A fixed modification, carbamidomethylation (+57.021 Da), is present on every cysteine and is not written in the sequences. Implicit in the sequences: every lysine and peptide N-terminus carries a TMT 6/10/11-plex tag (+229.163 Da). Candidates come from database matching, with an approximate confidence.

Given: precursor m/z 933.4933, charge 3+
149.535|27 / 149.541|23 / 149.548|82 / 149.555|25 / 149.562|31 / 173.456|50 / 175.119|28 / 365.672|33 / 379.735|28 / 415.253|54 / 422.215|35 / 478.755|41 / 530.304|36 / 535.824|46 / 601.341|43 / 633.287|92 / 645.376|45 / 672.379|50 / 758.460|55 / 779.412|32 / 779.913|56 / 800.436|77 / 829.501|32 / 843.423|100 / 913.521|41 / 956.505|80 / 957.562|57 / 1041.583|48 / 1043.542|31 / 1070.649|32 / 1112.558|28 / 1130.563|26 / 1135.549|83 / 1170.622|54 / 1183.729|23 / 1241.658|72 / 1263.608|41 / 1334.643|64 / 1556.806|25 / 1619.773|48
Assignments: 843.423 b5, 633.287 b3, 956.505 b6, 800.436 y7, 1241.658 y11, 1170.622 y10, 672.379 y6, 1041.583 y9, 601.341 y5, 913.521 y8, 530.304 y4, 1043.542 b7, 175.119 y1, 1112.558 b8-H2O, 1130.563 b8
ID: DCQPLLSSLSNLAEQLQAAQNLR (near certain)
Chemical formula: C115[13C]4H201N34[15N]O40S
Explained intensity: 43%
Cleavages seen: 14 of 22
Organism: Homo sapiens

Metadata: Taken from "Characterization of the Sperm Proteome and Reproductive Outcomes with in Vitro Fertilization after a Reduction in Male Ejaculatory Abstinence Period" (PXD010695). The sample comes from Homo sapiens. Conditions of this sample: material: sperm from semen; clinical group: normal. Proteins were digested with trypsin. The spectra come from Orbitrap Fusion, and fragmentation was by HCD.